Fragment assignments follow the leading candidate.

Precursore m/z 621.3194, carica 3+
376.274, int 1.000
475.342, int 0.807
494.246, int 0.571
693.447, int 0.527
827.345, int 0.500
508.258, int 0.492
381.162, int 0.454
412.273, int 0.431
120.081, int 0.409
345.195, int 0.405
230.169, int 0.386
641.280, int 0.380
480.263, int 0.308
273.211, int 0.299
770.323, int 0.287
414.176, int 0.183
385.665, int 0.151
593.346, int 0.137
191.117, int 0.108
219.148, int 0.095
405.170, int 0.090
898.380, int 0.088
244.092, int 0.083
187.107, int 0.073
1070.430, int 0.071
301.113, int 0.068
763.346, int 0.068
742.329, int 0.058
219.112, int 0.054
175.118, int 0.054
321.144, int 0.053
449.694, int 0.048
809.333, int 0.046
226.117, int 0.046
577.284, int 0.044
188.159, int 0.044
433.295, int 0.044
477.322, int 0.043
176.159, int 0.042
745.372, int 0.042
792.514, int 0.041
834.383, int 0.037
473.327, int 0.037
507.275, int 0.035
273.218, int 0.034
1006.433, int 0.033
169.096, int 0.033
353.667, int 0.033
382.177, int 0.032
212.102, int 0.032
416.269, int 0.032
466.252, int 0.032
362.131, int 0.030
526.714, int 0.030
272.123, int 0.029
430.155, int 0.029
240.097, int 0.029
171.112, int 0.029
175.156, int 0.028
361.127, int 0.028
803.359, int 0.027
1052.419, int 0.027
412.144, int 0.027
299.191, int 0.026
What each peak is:
120.081: imm(F)
171.112: internal-VA
191.117: internal-AF-CO
219.112: internal-AF
230.169: intact tag
244.092: internal-AGD
272.123: internal-GDV
301.113: internal-GAGD
376.274: y(1)
381.162: b(1)
466.252: a(2)
475.342: y(2)
494.246: b(2)
577.284: b(3)-CH4SO
641.280: b(3)
693.447: y(4)
742.329: a(4)
763.346: b(5)-CH4SO
770.323: b(4)
792.514: y(5)
809.333: b(5)-H2O
827.345: b(5)
834.383: b(6)-CH4SO
898.380: b(6)
1006.433: b(8)-CH4SO
1052.419: b(8)-H2O
1070.430: b(8)
Suggested sequence: [+229.1629]-C[+47.9847]LM[+15.9949]EGAGDVAFVK[+229.1629]
Reliability: 90%
Formula: C74[13C]8H134N16[15N]2O26S2
Explained intensity: 63%
Cleavages seen: 10 of 12
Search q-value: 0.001
Neutral mass: 1860.936 Da
Residues whose order the peaks leave open: G7-D8, A10-F11

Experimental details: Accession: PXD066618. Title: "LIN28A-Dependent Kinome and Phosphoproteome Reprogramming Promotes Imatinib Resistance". The sample comes from Homo sapiens. The sample: material: cells; medium: IMDM with GlutaMAX and 10% fetal bovine serum; extract: pSer/pThr phosphopeptides (Ti4+-IMAC). The digesting enzyme was trypsin. Recorded with HCD fragmentation (instrument: Q Exactive Plus).